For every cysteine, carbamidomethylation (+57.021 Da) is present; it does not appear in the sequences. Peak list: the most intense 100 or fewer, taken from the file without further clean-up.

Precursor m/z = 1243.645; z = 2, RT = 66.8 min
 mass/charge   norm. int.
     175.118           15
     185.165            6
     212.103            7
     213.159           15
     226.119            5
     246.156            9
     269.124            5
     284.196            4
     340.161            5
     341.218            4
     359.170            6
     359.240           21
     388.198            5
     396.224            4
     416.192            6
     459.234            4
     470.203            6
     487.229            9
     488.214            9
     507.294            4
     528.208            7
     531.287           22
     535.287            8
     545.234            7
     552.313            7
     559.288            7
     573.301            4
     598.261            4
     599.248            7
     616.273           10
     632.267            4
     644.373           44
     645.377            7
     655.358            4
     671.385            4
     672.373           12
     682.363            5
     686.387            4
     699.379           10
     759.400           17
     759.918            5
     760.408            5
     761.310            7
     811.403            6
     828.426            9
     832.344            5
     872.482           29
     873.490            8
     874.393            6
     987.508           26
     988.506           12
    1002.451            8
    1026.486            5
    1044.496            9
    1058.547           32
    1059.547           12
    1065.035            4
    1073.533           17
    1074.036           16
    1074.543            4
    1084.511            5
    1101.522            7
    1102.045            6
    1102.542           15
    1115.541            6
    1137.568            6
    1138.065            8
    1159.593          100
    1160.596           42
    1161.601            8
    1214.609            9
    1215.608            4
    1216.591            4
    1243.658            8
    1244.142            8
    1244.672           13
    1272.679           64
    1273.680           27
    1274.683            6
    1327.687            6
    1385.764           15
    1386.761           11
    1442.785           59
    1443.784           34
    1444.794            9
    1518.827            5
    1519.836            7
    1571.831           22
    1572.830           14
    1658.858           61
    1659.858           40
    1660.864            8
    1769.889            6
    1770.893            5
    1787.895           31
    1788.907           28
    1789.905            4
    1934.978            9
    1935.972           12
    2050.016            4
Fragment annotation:
175.118  y1
185.165  a2
212.103  internal-PN
213.159  b2
226.119  internal-AGP
246.156  y2
269.124  internal-GPN
284.196  b3
340.161  internal-AGPN
341.218  b4
359.170  internal-PNF
359.240  y3
416.192  internal-GPNF
488.214  internal-PNFE
531.287  y5
535.287  b6-NH3
552.313  b6
644.373  y6
645.377  y6 iso1
671.385  a7
699.379  b7
759.400  y7
760.408  y7 iso1
811.403  b8-NH3
828.426  b8
872.482  y8
873.490  y8 iso1
987.508  y9
988.506  y9 iso1
1026.486  b10-H2O
1044.496  b10
1058.547  y10
1059.547  y10 iso1
1073.533  y20²⁺
1074.036  y20²⁺ iso1
1074.543  y20²⁺ iso2
1101.522  b11
1102.045  y21²⁺
1102.542  y21²⁺ iso1
1137.568  y22²⁺
1138.065  y22²⁺ iso1
1159.593  y11
1160.596  y11 iso1
1161.601  y11 iso2
1214.609  b12
1215.608  b12 iso1
1272.679  y12
1273.680  y12 iso1
1274.683  y12 iso2
1327.687  b13
1385.764  y13
1386.761  y13 iso1
1442.785  y14
1443.784  y14 iso1
1444.794  y14 iso2
1571.831  y15
1572.830  y15 iso1
1658.858  y16
1659.858  y16 iso1
1660.864  y16 iso2
1769.889  y17-H2O
1770.893  y17-H2O iso1
1787.895  y17
1788.907  y17 iso1
1789.905  y17 iso2
1934.978  y18
1935.972  y18 iso1
Proposed sequence: VLAGPNFESEGLITADLDLGDIAR (0.99)
PTMs: none
Chemical formula: C109H176N28O38
Monoisotopic mass: 2485.2700 Da
Explained intensity: 84%
Bond coverage: 20 of 23
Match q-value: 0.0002

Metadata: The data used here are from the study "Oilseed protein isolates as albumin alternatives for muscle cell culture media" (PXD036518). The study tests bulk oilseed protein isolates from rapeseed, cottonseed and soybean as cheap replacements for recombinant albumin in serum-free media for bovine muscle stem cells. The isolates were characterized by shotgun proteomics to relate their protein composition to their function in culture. For digestion, trypsin was used. Instrument and fragmentation method: Orbitrap Exploris 480, HCD.